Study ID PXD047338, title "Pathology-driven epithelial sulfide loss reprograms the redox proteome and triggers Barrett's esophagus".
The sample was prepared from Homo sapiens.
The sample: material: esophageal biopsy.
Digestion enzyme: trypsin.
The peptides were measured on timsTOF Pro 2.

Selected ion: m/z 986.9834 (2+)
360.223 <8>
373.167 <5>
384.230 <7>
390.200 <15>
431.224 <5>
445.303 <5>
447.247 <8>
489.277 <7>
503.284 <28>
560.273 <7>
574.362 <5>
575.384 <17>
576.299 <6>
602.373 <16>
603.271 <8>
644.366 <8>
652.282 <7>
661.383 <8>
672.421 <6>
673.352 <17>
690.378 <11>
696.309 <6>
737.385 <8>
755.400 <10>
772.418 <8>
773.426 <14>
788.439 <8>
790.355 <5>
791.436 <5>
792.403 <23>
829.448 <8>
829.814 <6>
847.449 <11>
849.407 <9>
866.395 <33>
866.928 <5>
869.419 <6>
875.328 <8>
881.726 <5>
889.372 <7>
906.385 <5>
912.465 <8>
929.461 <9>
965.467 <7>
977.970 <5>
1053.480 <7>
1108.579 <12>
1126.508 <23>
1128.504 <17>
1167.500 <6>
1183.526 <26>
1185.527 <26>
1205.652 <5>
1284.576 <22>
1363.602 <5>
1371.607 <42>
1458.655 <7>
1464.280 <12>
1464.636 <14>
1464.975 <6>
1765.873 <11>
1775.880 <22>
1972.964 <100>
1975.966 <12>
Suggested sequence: LEFIVSTGPYPSESAM[+15.9949]TK
Conf.: 0.90
Modified residues: oxidation on M16
Formula: C88H137N19O30S
Calculated monoisotopic mass: 1971.9499 Da
Share of listed intensity explained: 40%
Backbone bonds with an ion: 7 of 17
Source protein: Protein-glutamine gamma-glutamyltransferase E (TGM3, Q08188)
Residues: 54-71
Fragment ions:
360.223 <8> = ?
373.167 <5> = ?
384.230 <7> = ?
390.200 <15> = b3
431.224 <5> = ?
445.303 <5> = ?
447.247 <8> = ?
489.277 <7> = ?
503.284 <28> = b4
560.273 <7> = ?
574.362 <5> = ?
575.384 <17> = ?
576.299 <6> = ?
602.373 <16> = ?
603.271 <8> = ?
644.366 <8> = ?
652.282 <7> = ?
661.383 <8> = ?
672.421 <6> = ?
673.352 <17> = ?
690.378 <11> = ?
696.309 <6> = ?
737.385 <8> = ?
755.400 <10> = ?
772.418 <8> = b7-H2O
773.426 <14> = ?
788.439 <8> = ?
790.355 <5> = ?
791.436 <5> = ?
792.403 <23> = ?
829.448 <8> = b8-H2O
829.814 <6> = ?
847.449 <11> = b8
849.407 <9> = ?
866.395 <33> = y8
866.928 <5> = ?
869.419 <6> = ?
875.328 <8> = ?
881.726 <5> = ?
889.372 <7> = ?
906.385 <5> = ?
912.465 <8> = ?
929.461 <9> = ?
965.467 <7> = ?
977.970 <5> = p-H2O++
1053.480 <7> = ?
1108.579 <12> = ?
1126.508 <23> = y10
1128.504 <17> = ?
1167.500 <6> = ?
1183.526 <26> = y11
1185.527 <26> = ?
1205.652 <5> = ?
1284.576 <22> = y12
1363.602 <5> = ?
1371.607 <42> = y13
1458.655 <7> = ?
1464.280 <12> = ?
1464.636 <14> = ?
1464.975 <6> = ?
1765.873 <11> = ?
1775.880 <22> = ?
1972.964 <100> = p
1975.966 <12> = ?